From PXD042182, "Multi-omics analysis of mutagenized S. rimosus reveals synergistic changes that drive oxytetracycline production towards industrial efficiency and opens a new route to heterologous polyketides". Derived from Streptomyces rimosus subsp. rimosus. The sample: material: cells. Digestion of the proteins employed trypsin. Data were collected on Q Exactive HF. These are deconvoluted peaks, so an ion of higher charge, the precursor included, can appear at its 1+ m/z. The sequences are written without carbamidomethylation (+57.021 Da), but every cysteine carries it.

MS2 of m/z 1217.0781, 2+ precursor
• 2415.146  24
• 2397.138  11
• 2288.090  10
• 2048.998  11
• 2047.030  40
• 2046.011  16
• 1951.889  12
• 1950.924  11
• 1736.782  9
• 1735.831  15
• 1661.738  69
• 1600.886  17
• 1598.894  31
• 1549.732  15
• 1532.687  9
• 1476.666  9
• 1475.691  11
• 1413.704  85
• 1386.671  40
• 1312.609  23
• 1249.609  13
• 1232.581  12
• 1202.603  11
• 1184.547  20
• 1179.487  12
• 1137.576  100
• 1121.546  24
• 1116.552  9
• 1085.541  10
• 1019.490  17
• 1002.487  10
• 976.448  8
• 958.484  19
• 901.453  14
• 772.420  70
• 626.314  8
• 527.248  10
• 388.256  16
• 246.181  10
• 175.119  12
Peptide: GSGPALSQWYHQYGEPGTEAAVK (confident)
Modifications: none; Chemical formula: C109H157N29O35; Precursor mass error: +0.8 ppm; Matched intensity: 47%; Backbone bonds with an ion: 12 of 22; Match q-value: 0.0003; Source protein: ABC transporter-binding protein (SRIMR7_27695, A0ABY3Z724); Organism: Streptomyces rimosus; Precursor neutral mass: 2432.142 Da; Stretches of unproven order: G1-G3, P4-L6, S7-Q8, P16-E19, V22-K23
Fragment annotation: 246.181 is y2+ | 388.256 is y4+ | 772.420 is y8+ | 901.453 is y9+ | 958.484 is y10+ | 1121.546 is y11+ | 1249.609 is y12+ | 1386.671 is y13+ | 1549.732 is y14+ | 1735.831 is y15+ | 1950.924 is y17+ | 1116.552 is y20++ | 1184.547 is b11+ | 1312.609 is b12+ | 1475.691 is b13+ | 1532.687 is b14+ | 1661.738 is b15+ | 1232.581 is y12-NH3+ | 527.248 is int PGTEAA